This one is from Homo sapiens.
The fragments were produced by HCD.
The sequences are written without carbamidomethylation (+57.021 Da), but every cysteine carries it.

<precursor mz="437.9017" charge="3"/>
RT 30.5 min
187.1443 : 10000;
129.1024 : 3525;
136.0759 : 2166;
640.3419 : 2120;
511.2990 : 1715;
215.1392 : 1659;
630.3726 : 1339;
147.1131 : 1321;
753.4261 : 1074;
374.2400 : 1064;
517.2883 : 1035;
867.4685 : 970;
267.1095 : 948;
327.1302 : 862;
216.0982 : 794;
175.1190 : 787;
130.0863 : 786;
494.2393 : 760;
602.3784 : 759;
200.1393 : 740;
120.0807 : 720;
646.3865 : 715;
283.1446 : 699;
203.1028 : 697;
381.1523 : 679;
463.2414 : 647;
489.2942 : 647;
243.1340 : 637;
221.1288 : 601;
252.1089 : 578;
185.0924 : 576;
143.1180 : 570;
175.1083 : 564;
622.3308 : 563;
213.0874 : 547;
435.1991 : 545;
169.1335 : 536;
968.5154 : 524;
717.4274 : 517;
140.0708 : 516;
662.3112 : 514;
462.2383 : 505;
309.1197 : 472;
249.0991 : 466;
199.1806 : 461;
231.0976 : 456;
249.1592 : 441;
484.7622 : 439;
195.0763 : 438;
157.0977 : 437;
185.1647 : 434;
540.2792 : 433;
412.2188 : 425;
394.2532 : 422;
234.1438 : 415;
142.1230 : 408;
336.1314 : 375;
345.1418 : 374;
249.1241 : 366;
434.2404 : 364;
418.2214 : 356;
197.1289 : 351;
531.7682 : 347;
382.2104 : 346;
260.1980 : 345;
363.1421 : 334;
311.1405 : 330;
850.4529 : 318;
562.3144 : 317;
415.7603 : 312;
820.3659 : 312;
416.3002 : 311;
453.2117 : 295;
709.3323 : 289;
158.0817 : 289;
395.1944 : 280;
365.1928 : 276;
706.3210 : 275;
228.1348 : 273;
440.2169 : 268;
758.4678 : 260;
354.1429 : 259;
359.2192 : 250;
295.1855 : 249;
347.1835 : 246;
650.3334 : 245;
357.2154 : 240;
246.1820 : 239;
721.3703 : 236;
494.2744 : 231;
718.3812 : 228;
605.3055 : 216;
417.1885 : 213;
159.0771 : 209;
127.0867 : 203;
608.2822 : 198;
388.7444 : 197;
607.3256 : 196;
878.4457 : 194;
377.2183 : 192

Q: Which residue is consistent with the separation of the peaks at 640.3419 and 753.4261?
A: The gap comes to 113.0842. The residue that fits is leucine or isoleucine (L/I), residue mass 113.0841.

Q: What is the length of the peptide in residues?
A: Residues: 11.

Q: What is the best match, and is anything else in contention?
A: TLETNIEHNLK - 99%

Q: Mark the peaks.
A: y1 = 147.1131, y2 = 260.1980, y3 = 374.2400, y4 = 511.2990, y5 = 640.3419, y6 = 753.4261, y6(2+) = 377.2183, y7 = 867.4685, y7(2+) = 434.2404, y8 = 968.5154, y8(2+) = 484.7622, b2 = 215.1392, y1-H2O = 129.1024, y1-NH3 = 130.0863, y3-NH3 = 357.2154, y4-NH3 = 494.2744, y5-H2O = 622.3308, y9-H2O(2+) = 540.2792, b2-H2O = 197.1289, a2 = 187.1443, int(ETN-H2O) = 327.1302, int(ETN) = 345.1418, int(EHN-H2O) = 363.1421, int(HNL) = 365.1928, int(EHN) = 381.1523, int(NIEH) = 494.2393

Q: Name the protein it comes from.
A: STE20-like serine/threonine-protein kinase (SLK, Q9H2G2), residues 458 to 468.

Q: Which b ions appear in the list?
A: b2.